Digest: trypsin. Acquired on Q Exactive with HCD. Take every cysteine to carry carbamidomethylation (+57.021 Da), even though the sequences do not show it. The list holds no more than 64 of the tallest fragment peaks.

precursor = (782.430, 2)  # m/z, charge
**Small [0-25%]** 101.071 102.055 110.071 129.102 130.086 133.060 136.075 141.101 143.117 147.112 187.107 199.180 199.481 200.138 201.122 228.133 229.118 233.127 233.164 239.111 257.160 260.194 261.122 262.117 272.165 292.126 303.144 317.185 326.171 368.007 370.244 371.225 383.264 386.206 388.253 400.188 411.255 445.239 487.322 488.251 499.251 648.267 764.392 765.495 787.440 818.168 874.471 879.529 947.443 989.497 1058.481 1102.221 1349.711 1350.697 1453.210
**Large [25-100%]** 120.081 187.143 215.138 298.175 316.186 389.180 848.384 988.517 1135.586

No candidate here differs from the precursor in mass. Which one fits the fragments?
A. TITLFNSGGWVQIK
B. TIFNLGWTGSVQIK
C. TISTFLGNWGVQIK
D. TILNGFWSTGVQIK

Result: A, TITLFNSGGWVQIK.

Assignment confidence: secure
Labelled peaks:
147.11,y1
260.19,y2
388.25,y3
487.32,y4
787.44,y7
874.47,y8
988.52,y9
1135.59,y10
1349.71,y12
215.14,b2
316.19,b3
129.10,y1-H2O
130.09,y1-NH3
370.24,y3-H2O
371.23,y3-NH3
298.18,b3-H2O
411.26,b4-H2O
187.14,a2
200.14,internal-VQ-CO
228.13,internal-VQ
262.12,internal-FN
101.07,immonium Q
120.08,immonium F